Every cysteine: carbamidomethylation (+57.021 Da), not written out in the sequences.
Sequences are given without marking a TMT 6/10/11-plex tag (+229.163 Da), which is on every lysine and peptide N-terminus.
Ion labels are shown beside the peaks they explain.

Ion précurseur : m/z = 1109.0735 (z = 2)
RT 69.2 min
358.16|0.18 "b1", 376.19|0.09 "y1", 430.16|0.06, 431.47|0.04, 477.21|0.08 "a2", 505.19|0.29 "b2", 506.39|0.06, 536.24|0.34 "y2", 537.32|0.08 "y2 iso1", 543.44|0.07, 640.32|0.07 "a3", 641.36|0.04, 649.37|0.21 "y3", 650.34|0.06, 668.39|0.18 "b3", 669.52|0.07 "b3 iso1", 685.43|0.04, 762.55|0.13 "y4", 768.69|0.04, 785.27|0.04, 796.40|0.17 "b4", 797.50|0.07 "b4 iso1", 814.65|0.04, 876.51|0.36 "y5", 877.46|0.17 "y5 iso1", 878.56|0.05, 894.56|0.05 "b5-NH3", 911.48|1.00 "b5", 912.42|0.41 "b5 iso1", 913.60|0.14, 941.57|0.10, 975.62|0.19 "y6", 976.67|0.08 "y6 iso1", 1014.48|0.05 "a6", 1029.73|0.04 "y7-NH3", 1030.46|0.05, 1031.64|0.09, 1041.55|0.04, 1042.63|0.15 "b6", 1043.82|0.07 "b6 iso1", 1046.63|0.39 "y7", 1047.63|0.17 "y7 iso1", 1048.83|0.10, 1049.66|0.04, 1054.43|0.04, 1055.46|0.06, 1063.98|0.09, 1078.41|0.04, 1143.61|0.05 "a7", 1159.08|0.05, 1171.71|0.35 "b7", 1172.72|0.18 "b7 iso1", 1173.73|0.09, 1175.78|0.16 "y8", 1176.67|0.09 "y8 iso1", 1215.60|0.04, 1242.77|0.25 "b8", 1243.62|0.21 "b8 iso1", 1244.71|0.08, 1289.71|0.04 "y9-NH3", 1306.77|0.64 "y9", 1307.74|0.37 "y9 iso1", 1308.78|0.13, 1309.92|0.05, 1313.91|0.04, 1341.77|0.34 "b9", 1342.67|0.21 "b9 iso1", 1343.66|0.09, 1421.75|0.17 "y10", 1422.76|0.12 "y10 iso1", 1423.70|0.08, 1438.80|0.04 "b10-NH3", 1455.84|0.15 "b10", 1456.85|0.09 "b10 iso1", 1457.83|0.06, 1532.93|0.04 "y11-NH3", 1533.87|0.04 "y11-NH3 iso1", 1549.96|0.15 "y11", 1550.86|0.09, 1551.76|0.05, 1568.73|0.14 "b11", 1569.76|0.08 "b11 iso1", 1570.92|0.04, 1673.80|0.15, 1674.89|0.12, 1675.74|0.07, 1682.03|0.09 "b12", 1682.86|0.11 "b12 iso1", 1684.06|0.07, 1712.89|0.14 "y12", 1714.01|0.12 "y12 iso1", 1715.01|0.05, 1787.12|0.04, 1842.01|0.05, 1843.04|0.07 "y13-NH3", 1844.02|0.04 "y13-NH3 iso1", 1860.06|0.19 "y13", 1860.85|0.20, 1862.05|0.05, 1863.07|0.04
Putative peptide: QFYQDMEAVNLLCK [near certain, 99%]
Modified residues: only the fixed ones; Elemental formula: C93[13C]8H159N21[15N]2O28S2; Monoisotopic mass: 2216.1375 Da; Precursor error: -2.3 ppm; Intensity explained: 76%; Bonds covered: 13 of 13; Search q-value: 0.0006

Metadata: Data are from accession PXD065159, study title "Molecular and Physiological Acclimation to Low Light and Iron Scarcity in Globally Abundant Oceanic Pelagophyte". The sample was taken from Pelagomonas calceolata. The study examines how the marine pelagophyte Pelagomonas calceolata acclimates to combined iron and light limitation. Cultures grown at high or low light and iron replete, deplete, or iron-resupplied were sampled at day and night for TMT-labelled proteomics, pooled into five TMT 10-plex sets with internal reference channels and fractionated by high-pH chromatography. Sample details: strain: CCMP1756; material: cells; medium: Aquil synthetic seawater; mixed conditions: iron replete, deplete and resupply at high and low light, day and night, plus pooled reference; fraction: 4. The digest was prepared with trypsin. Note that the data were acquired on LTQ Orbitrap Velos with CID fragmentation. MS2 resolution: low (0.5 m/z tolerance).